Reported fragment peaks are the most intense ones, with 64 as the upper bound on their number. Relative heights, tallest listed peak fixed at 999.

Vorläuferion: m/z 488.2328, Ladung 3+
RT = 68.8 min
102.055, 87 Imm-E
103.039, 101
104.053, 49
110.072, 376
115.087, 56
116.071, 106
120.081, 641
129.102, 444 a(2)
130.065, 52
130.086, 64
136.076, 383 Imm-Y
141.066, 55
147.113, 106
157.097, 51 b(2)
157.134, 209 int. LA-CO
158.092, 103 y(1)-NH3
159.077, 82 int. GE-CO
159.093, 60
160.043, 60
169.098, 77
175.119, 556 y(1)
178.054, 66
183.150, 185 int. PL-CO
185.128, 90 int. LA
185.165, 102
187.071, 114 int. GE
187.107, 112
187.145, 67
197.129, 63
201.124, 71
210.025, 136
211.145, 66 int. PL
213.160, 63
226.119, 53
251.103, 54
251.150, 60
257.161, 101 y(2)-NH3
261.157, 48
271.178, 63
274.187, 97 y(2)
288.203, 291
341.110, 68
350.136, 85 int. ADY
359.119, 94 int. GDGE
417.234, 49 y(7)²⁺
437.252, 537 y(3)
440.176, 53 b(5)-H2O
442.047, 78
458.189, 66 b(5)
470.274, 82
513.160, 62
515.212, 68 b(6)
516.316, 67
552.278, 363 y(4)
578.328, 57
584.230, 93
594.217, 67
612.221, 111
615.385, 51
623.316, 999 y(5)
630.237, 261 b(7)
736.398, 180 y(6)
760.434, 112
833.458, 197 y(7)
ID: VGDGEGDPLADYVR
Estimated probability: 0.99
PTMs: none
Theoretical neutral mass: 1461.6736 Da
Mass error: +2.0 ppm
Matched intensity: 59%
Bond coverage: 10 of 13
Precursor neutral mass: 1461.677 Da

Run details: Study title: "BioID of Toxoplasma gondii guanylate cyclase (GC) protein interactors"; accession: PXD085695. The sample was sourced from Toxoplasma gondii RH. Sample conditions: strain: RH; material: tachyzoites (purified from human foreskin fibroblasts); treatment: biotin 160 µM; time: 18 h; medium: D10 medium on human foreskin fibroblasts; extract: streptavidin pull-down of biotinylated proteins, on-bead trypsin digest. The protease used was trypsin. Acquisition instrument: Q Exactive.